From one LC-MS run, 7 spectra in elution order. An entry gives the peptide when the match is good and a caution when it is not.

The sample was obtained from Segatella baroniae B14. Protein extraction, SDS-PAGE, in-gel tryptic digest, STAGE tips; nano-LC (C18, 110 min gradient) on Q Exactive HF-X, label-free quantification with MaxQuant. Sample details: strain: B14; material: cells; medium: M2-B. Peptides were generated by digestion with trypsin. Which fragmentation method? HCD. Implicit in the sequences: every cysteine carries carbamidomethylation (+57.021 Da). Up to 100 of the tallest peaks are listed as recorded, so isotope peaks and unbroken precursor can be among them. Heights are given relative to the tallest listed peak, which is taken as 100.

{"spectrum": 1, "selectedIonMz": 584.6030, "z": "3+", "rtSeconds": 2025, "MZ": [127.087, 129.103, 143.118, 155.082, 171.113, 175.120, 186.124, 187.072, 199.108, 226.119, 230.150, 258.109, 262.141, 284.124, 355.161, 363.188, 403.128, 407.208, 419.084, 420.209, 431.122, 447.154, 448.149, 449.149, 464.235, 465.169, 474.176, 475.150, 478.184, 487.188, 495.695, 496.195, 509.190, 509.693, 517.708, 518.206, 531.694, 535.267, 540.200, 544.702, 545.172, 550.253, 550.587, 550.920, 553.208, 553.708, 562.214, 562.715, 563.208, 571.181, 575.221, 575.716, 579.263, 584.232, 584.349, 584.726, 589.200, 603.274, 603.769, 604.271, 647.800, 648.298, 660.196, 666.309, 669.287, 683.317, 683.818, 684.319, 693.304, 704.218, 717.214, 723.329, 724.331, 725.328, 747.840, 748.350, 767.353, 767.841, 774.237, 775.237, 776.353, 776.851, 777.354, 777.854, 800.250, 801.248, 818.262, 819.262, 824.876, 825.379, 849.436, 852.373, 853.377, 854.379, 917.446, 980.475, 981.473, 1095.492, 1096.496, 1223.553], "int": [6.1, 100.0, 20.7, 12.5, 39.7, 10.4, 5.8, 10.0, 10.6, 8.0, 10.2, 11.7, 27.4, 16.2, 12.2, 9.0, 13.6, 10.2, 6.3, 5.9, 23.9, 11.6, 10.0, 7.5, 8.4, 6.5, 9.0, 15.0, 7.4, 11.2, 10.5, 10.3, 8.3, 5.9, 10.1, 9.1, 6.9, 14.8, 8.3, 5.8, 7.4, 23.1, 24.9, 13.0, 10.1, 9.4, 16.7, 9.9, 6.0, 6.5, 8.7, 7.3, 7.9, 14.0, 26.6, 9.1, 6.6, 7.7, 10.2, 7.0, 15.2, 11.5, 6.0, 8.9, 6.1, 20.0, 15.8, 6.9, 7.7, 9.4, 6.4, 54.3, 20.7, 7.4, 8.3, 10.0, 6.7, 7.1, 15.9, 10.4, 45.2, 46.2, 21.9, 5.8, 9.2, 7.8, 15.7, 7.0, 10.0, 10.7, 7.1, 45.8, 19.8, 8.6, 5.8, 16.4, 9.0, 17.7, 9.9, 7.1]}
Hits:
- TPGEAAQDKEGMQTMR selected as M+2 [99%]
Explained intensity: 49% | Backbone bonds with an ion: 14 of 15 | Protein: Multimeric flavodoxin WrbA family protein (PBR_0834, D8E0K9) | Location: 159-174 | Taxon: Segatella baroniae | Neutral mass: 1750.787 Da (M+2 peak) | Order not shown by the fragments: T14-M15
Peak assignments: 723.329: y6, 776.851: y14²⁺ isotope, 852.373: y7, 776.353: y14²⁺, 171.113: a2, 550.587: y15³⁺ isotope, 550.253: y15³⁺, 777.354: y14²⁺ 2nd isotope, 724.331: y6 isotope, 683.317: y12²⁺, 853.377: y7 isotope, 1095.492: y9, 980.475: y8, 284.124: internal PGE, 683.818: y12²⁺ isotope, 647.800: y11²⁺, 535.267: y4, 550.920: y15³⁺ 2nd isotope, 355.161: internal PGEA, 258.109: internal GEA, 648.298: y11²⁺ isotope, 825.379: y15²⁺ isotope, 199.108: b2, 175.120: y1, 603.769: y10-NH3²⁺, 407.208: y3, 824.876: y15²⁺, 1096.496: y9 isotope, 981.473: y8 isotope, 666.309: y5, 854.379: y7 2nd isotope, 747.840: y13²⁺, 603.274: y10-H2O²⁺, 725.328: y6 2nd isotope, 767.841: y14-NH3²⁺, 1223.553: y10, 604.271: y10-NH3²⁺ isotope, 684.319: y12²⁺ 2nd isotope, 777.854: y14²⁺ 3rd isotope

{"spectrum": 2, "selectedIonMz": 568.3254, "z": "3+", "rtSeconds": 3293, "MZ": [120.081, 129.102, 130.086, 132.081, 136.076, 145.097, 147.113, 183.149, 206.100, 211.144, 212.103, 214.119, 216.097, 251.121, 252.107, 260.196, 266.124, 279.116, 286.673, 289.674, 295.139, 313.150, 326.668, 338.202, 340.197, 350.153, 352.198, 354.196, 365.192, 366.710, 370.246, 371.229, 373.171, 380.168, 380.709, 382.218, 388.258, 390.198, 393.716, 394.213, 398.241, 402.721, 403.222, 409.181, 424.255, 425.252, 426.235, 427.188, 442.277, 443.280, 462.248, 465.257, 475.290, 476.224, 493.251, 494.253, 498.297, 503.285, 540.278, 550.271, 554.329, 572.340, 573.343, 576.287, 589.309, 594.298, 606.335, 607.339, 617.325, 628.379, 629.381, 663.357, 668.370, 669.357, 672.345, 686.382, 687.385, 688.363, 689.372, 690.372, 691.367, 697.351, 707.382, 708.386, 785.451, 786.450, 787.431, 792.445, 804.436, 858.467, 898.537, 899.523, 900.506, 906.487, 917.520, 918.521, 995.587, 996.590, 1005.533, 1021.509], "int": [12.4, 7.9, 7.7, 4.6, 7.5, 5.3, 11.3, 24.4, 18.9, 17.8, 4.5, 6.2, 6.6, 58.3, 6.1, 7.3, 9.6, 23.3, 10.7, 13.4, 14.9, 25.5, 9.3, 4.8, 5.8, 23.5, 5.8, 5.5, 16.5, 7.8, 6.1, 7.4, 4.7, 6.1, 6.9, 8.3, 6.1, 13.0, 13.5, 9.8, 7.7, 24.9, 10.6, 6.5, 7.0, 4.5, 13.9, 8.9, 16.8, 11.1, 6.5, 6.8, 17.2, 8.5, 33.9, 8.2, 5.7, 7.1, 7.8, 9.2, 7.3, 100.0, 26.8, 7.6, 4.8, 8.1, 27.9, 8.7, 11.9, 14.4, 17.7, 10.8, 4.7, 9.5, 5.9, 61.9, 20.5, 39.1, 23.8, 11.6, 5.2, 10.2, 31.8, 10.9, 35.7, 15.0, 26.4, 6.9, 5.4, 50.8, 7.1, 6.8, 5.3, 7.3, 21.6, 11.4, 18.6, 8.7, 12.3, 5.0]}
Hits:
- LNHQITPLVNPSQIK selected as M+1 [99%]
Explained intensity: 57% | Backbone bonds with an ion: 12 of 14 | Protein: Large ribosomal subunit protein uL29 (rpmC, D8E053) | Location: 30-44 | Taxon: Segatella baroniae | Neutral mass: 1701.954 Da (M+1 peak) | Order not shown by the fragments: L1-H3
Peak assignments: 572.340: y5, 686.382: y6, 785.451: y7, 493.251: b4, 707.382: b6, 606.335: b5, 573.343: y5 isotope, 313.150: internal PSQ, 402.721: b7²⁺, 183.149: internal PL-CO, 917.520: b8, 687.385: y6 isotope, 995.587: y9, 211.144: internal PL, 475.290: y4, 365.192: b3, 786.450: y7 isotope, 295.139: internal PSQ-H2O, 426.235: internal PSQI, 393.716: b7-H2O²⁺, 918.521: b8 isotope, 147.113: y1, 708.386: b6 isotope, 286.673: y5²⁺, 403.222: b7²⁺ isotope, 394.213: b7-H2O²⁺ isotope, 266.124: internal HQ, 669.357: y6-NH3, 996.590: y9 isotope, 607.339: b5 isotope, 476.224: b4-NH3, 494.253: b4 isotope, 129.102: y1-H2O, 130.086: y1-NH3, 371.229: y3-NH3, 554.329: y5-H2O, 260.196: y2, 898.537: y8, 424.255: internal PLVN, 465.257: a4, 216.097: internal SQ, 214.119: internal VN, 252.107: internal NH, 380.168: internal NHQ, 370.246: y3-H2O, 388.258: y3, 498.297: y9²⁺, 354.196: b6²⁺, 804.436: b7, 589.309: b5-NH3, 668.370: y6-H2O, 212.103: internal NP

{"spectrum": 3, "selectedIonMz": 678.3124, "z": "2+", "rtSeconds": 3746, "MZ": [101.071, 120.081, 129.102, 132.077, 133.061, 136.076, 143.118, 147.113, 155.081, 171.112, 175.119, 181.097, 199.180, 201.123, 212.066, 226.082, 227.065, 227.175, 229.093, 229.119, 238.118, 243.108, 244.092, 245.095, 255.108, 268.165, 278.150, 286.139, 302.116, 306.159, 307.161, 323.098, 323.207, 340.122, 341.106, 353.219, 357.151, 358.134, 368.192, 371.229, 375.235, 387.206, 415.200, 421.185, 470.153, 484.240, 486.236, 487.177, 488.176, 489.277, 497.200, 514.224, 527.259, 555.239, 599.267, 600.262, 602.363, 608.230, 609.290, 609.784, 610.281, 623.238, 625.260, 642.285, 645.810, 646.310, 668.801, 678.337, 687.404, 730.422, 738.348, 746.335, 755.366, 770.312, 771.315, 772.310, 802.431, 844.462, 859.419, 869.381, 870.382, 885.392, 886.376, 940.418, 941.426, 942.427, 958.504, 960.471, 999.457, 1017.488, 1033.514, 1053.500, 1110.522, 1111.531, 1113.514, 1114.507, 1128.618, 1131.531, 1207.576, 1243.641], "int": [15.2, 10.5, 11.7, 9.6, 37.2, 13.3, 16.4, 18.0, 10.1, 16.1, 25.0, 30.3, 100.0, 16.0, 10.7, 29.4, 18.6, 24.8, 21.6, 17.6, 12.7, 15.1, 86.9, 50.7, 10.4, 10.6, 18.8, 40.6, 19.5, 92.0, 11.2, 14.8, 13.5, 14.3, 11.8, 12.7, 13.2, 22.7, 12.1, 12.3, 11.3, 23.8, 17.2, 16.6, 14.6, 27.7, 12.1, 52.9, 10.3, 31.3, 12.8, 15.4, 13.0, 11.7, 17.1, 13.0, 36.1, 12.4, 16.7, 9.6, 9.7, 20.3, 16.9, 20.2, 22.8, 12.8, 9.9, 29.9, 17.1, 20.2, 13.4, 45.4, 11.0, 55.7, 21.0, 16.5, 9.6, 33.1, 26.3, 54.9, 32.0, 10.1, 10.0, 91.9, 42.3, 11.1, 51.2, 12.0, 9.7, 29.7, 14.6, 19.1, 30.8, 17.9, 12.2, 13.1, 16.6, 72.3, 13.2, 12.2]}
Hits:
- M[+15.9949]PGIAVFSDDMR selected as M+1 [95%]
Explained intensity: 32% | Backbone bonds with an ion: 10 of 11 | Protein: Pullulanase, type I (pulA, D8DXY8) | Location: 362-373 | Taxon: Segatella baroniae | Neutral mass: 1354.610 Da (M+1 peak) | Order not shown by the fragments: S8-D9
Peak assignments: 306.159: y2, 940.418: y8, 770.312: y6, 869.381: y7, 941.426: y8 isotope, 870.382: y7 isotope, 1110.522: y10, 181.097: b2-CH4SO, 175.119: y1, 387.206: a4, 645.810: precursor-CH4SO²⁺, 771.315: y6 isotope, 623.238: y5, 302.116: b3, 1053.500: y9, 1111.531: y10 isotope, 415.200: b4, 421.185: y3, 1207.576: y11, 527.259: y9²⁺, 646.310: precursor-CH4SO²⁺ isotope, 238.118: b3-CH4SO, 486.236: b5, 307.161: y2 isotope, 942.427: y8 2nd isotope, 268.165: internal PGI, 120.081: Imm-F, 668.801: precursor-H2O²⁺

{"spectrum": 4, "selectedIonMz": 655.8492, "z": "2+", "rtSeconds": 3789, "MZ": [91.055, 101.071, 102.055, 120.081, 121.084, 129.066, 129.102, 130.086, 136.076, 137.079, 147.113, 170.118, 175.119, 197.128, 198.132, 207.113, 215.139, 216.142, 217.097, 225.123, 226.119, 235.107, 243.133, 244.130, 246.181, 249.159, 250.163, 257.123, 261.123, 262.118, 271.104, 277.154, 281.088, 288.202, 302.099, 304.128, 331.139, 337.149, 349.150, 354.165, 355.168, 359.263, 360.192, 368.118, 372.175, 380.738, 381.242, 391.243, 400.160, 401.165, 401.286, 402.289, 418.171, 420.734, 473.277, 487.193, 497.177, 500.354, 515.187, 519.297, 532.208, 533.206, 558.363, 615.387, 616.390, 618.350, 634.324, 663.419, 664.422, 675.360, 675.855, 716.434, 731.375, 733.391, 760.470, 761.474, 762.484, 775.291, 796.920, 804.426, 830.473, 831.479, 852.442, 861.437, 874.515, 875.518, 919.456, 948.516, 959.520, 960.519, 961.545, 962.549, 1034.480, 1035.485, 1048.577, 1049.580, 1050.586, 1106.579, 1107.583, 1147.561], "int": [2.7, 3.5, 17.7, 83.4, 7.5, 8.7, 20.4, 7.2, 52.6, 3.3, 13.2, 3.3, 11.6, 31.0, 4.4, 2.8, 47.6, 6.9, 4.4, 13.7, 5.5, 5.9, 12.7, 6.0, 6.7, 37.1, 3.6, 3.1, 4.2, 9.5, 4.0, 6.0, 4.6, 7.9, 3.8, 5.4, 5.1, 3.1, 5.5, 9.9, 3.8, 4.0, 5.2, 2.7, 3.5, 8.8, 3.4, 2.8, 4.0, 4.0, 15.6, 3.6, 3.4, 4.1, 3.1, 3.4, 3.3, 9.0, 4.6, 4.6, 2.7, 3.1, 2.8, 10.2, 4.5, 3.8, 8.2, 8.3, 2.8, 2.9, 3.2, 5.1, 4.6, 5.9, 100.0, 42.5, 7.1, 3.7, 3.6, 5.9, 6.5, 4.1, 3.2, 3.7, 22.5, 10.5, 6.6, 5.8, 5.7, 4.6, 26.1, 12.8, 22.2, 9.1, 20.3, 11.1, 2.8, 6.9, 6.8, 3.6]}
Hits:
- GGFSSNPYVIIR selected as M+1 [99%]
Explained intensity: 51% | Backbone bonds with an ion: 9 of 11 | Protein: Branched-chain-amino-acid aminotransferase (ilvE, D8DVK1) | Location: 158-169 | Taxon: Segatella baroniae | Neutral mass: 1309.684 Da (M+1 peak) | Order not shown by the fragments: G1-F3
Peak assignments: 760.470: y6, 120.081: Imm-F, 136.076: Imm-Y, 761.474: y6 isotope, 961.545: y8, 874.515: y7, 1048.577: y9, 401.286: y3, 962.549: y8 isotope, 175.119: y1, 1049.580: y9 isotope, 875.518: y7 isotope, 262.118: b3, 500.354: y4, 380.738: y6²⁺, 663.419: y5, 288.202: y2, 121.084: Imm-F isotope, 235.107: internal FS, 349.150: b4, 360.192: internal PYV, 331.139: b4-H2O, 217.097: internal FS-H2O, 261.123: internal PY, 402.289: y3 isotope, 381.242: y6²⁺ isotope, 418.171: b5-H2O, 137.079: Imm-Y isotope, 473.277: internal PYVI, 664.422: y5 isotope, 207.113: internal FS-CO, 1050.586: y9 2nd isotope, 532.208: b6-H2O

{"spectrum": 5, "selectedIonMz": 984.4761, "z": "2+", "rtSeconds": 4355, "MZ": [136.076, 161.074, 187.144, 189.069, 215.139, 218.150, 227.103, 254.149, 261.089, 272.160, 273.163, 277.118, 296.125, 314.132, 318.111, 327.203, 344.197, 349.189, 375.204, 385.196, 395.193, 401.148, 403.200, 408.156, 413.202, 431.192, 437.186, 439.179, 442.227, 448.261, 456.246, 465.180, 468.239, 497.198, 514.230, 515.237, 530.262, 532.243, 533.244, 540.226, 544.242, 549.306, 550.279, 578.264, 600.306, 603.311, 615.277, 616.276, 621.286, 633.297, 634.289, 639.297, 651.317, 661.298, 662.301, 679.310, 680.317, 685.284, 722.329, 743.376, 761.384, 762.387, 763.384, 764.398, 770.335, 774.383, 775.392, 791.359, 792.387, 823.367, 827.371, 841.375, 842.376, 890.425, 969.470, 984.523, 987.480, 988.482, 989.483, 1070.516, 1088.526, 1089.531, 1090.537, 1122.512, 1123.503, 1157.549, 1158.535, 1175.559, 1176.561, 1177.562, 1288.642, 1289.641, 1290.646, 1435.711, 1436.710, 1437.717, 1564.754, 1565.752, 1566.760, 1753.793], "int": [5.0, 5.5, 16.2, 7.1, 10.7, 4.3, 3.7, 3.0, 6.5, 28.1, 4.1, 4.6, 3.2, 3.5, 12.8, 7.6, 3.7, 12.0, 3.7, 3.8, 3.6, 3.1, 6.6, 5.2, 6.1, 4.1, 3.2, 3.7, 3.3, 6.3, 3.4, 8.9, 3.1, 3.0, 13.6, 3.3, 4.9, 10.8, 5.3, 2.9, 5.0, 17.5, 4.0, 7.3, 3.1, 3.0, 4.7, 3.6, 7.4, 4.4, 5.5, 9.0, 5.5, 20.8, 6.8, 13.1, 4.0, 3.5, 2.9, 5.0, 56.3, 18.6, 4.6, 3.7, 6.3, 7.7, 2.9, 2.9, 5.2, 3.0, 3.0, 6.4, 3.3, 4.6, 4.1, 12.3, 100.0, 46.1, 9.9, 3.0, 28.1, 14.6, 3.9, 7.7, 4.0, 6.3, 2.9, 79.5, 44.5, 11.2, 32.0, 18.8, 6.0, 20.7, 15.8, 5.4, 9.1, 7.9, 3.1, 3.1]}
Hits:
- TLGMEFISTPEPDTVMAK selected as M+1 [99%]
Explained intensity: 86% | Backbone bonds with an ion: 14 of 17 | Protein: Uncharacterized protein (PBR_1796, D8DW85) | Location: 19-36 | Taxon: Segatella baroniae | Neutral mass: 1966.938 Da (M+1 peak) | Order not shown by the fragments: T1-L2, P12-D13, A17-K18
Peak assignments: 987.480: y9, 1175.559: y11, 761.384: y7, 988.482: y9 isotope, 1176.561: y11 isotope, 1288.642: y12, 272.160: b3, 1088.526: y10, 661.298: b6-H2O, 1435.711: y13, 1289.641: y12 isotope, 762.387: y7 isotope, 549.306: y5, 187.144: a2, 1436.710: y13 isotope, 1089.531: y10 isotope, 514.230: b5-H2O, 679.310: b6, 318.111: internal GME, 349.189: y3, 1177.562: y11 2nd isotope, 532.243: b5, 215.139: b2, 989.483: y9 2nd isotope, 1564.754: y14, 639.297: internal PEPDTV, 465.180: internal GMEF, 1565.752: y14 isotope, 774.383: b7-H2O, 189.069: internal GM, 662.301: b6-H2O isotope, 403.200: b4, 261.089: internal ME, 1157.549: y11-H2O, 448.261: y4, 413.202: internal PDTV, 1290.646: y12 2nd isotope, 161.074: internal GM-CO, 651.317: a6, 1437.717: y13 2nd isotope, 533.244: b5 isotope, 408.156: internal MEF, 792.387: b7, 544.242: internal PDTVM, 743.376: y7-H2O, 615.277: internal PDTVMA, 763.384: y7 2nd isotope, 277.118: internal EF, 890.425: y8, 218.150: y2, 431.192: internal LGME, 273.163: b3 isotope, 969.470: y9-H2O, 680.317: b6 isotope, 1090.537: y10 2nd isotope, 439.179: internal PEPD, 227.103: internal PE, 764.398: a7, 375.204: a4, 616.276: internal PDTVMA isotope, 314.132: internal PDT, 515.237: b5-H2O isotope, 296.125: internal PDT-H2O, 1566.760: y14 2nd isotope, 254.149: b3-H2O, 1070.516: y10-H2O, 775.392: b7-H2O isotope, 540.226: internal PEPDT, 1158.535: y11-NH3

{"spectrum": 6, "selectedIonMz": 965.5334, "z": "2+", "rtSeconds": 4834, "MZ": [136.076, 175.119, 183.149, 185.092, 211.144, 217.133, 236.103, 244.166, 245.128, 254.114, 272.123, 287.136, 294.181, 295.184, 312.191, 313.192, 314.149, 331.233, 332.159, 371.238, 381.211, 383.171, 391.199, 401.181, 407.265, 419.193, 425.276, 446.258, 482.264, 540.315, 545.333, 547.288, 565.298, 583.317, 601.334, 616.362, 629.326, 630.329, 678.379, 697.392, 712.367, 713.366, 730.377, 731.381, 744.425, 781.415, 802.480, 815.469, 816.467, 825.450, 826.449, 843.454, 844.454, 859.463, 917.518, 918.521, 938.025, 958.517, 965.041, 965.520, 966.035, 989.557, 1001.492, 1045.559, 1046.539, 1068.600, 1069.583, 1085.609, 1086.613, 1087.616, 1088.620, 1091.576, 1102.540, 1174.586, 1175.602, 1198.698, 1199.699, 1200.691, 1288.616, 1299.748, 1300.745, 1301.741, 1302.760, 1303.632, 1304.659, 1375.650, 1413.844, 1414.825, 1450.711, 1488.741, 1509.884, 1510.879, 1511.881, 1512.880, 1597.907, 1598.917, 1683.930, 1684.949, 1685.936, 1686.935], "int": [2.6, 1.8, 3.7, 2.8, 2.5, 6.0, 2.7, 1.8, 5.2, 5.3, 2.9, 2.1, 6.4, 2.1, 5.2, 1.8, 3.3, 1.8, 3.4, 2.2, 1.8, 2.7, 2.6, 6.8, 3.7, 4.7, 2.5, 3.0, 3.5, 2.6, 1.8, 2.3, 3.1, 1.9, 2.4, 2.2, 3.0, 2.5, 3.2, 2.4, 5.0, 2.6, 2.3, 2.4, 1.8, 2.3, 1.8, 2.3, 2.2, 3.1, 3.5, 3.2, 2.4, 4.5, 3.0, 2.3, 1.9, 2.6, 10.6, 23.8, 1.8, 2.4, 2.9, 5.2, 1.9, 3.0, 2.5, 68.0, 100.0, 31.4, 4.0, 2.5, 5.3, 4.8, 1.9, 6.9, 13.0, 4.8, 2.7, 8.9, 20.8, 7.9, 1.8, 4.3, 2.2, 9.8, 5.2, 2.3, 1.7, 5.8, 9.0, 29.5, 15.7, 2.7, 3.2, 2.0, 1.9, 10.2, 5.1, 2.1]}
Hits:
- FPSSPITIPAGTAGIFPVR selected as M+2 [99%]
Explained intensity: 69% | Backbone bonds with an ion: 9 of 18 | Protein: Beta-galactosidase (PBR_1041, D8DSW0) | Location: 446-464 | Taxon: Segatella baroniae | Neutral mass: 1929.052 Da (M+2 peak) | Order not shown by the fragments: F1-P2, P5-I6, P9-A10, G11-F16, P17-V18
Peak assignments: 1086.613: y11 isotope, 1085.609: y11, 1087.616: y11 2nd isotope, 1510.879: y15 isotope, 1300.745: y13 isotope, 1511.881: y15 2nd isotope, 1199.699: y12 isotope, 1509.884: y15, 1299.748: y13, 1301.741: y13 2nd isotope, 1198.698: y12, 401.181: b4-H2O, 294.181: internal PIT-H2O, 217.133: a2, 254.114: internal PSS-H2O, 245.128: b2, 312.191: internal PIT, 712.367: b7-H2O, 419.193: b4, 1088.620: y11 3rd isotope, 482.264: internal PSSPI, 826.449: b8-H2O isotope, 332.159: b3, 314.149: b3-H2O, 843.454: b8, 825.450: b8-H2O, 917.518: y9, 629.326: b6, 1068.600: y11-NH3, 272.123: internal PSS, 1512.880: y15 3rd isotope, 391.199: a4, 713.366: b7-H2O isotope, 425.276: internal PITI, 630.329: b6 isotope, 844.454: b8 isotope, 731.381: b7 isotope, 601.334: a6, 918.521: y9 isotope, 815.469: a8, 730.377: b7, 371.238: y3, 816.467: a8 isotope, 287.136: internal GTAG, 295.184: internal PIT-H2O isotope, 1683.930: y17, 313.192: internal PIT isotope, 175.119: y1

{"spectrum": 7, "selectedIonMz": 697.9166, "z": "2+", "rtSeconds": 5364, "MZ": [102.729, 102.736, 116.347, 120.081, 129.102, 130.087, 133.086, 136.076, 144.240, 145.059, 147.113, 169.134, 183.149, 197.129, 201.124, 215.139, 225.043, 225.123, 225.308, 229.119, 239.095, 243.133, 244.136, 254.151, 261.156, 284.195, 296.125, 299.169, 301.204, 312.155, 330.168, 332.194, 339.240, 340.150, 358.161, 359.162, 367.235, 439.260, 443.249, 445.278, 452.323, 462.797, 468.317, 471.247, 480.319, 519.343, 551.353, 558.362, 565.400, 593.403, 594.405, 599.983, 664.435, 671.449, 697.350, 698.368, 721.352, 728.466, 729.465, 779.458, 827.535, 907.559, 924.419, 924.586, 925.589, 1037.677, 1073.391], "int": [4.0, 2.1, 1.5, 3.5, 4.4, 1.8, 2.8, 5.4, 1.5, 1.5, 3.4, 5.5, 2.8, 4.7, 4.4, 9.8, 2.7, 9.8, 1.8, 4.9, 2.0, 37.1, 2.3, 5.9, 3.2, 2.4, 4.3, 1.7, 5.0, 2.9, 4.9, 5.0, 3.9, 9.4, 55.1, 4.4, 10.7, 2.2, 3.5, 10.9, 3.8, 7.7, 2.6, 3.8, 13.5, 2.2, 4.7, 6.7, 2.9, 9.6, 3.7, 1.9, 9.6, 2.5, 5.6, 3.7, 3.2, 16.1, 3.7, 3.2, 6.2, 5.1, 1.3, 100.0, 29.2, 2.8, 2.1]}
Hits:
- [+27.9949]-TLDIPVGLILANK [65%]
- T[+27.9949]LDIPVGLILANK [25%]
- anything else [10%]
Too few site-determining ions to place the modification firmly.
Protein: Sialic acid-specific 9-O-acetylesterase (PBR_0354, D8DY05) | Location: 190-202 | Taxon: Segatella baroniae | Neutral mass: 1393.819 Da
Peak assignments, assuming the first: 924.586: y9, 358.161: b3, 243.133: b2, 925.589: y9 isotope, 728.466: y7, 480.319: internal PVGLI, 445.278: y4, 367.235: internal IPVG, 215.139: a2, 225.123: b2-H2O, 593.403: internal PVGLIL, 340.150: b3-H2O, 462.797: y9²⁺, 558.362: y5, 827.535: y8, 254.151: internal PVG, 169.134: internal PV-CO, 907.559: y9-NH3, 332.194: y3, 229.119: internal LD, 330.168: a3, 197.129: internal PV, 359.162: b3 isotope, 129.102: y1-H2O, 201.124: internal LD-CO, 471.247: b4, 729.465: y7 isotope, 594.405: internal PVGLIL isotope, 443.249: a4, 147.113: y1, 261.156: y2, 1037.677: y10, 671.449: y6, 284.195: internal GLI, 244.136: b2 isotope, 519.343: y10²⁺, 130.087: y1-NH3